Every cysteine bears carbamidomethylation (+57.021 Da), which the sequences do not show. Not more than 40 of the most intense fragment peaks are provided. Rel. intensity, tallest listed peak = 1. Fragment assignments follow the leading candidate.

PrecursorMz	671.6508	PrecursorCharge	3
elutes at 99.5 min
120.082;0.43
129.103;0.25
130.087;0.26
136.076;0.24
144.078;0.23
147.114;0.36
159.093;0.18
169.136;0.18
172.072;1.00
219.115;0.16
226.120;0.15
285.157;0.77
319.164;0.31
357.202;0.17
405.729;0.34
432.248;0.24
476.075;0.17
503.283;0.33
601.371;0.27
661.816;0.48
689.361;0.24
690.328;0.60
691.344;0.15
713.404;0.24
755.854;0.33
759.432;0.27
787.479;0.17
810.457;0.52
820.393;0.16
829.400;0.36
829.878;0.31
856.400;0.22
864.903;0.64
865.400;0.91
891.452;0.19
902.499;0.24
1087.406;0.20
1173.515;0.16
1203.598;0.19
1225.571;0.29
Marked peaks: none
Best candidate: not identified
Neutral mass: 2011.931 Da

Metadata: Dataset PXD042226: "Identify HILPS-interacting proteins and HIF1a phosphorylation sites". Sample origin: Homo sapiens. Recorded for this sample: material: RNA pull-down eluate; treatment: bait: biotinylated antisense HILPS RNA (control). The peptides come from proteins digested with trypsin. Fragmentation by HCD; spectra measured on Q Exactive.